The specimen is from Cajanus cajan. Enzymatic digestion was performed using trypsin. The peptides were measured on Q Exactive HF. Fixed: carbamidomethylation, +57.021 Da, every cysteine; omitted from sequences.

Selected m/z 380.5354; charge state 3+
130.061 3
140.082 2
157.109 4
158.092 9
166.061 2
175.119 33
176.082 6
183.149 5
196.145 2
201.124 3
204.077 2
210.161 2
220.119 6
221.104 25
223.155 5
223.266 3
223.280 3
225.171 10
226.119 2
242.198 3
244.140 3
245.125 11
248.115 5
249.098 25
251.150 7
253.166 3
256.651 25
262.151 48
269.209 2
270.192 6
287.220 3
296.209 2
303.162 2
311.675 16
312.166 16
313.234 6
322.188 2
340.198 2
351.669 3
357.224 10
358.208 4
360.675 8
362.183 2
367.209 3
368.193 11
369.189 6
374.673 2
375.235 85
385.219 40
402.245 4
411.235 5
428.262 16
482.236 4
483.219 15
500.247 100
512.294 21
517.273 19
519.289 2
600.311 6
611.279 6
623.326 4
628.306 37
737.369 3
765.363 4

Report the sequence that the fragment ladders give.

Precursor neutral mass is 1138.584 Da (m/z 380.5354, charge state 3+).

Here is the y series, read from the C-terminus and starting from water plus a proton (19.018):
y1 175.119: +156.101 = R
y2 262.151: +87.032 = S
y3 375.235: +113.084 = L/I
y4 512.294: +137.059 = H
MH+ minus the last y ion: 627.30 = unidentified residues

Starting from a proton (1.007), the b series reads from the N-terminus:
b2 270.192: +269.185 = a gap consistent with L/I + R
b3 385.219: +115.027 = D
b4 500.247: +115.028 = D
b5 628.306: +128.059 = Q
b6 765.363: +137.057 = H
From the last b ion to the whole peptide (MH+, less water): 356.22 = unidentified residues

Partial sequence: [gap 269.185]DDQHLSR. L is written for L/I.

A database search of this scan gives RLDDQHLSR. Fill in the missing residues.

269.185: RL, 269.185 by calculation
Its calculated mass is 1138.584 Da, and the precursor gives 1138.584.

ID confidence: very high
What each peak is:
500.25 b4
375.24 y3
262.15 y2
385.22 b3
628.31 b5
175.12 y1
256.65 y4^2
512.29 y4
311.68 y5-18^2
312.17 y5-17^2
483.22 b4-17
245.13 y2-17
368.19 b3-17
357.22 a3
158.09 y1-17
251.15 int. HL
611.28 b5-17
600.31 a5
270.19 b2
369.19 y6-18^2
223.16 int. HL-28
358.21 y3-17
157.11 y1-18
623.33 y5-17
765.36 b6
482.24 b4-18
242.20 a2
244.14 y2-18
737.37 y6-18
367.21 b3-18
253.17 b2-17
201.12 int. LS
374.67 b6-17^2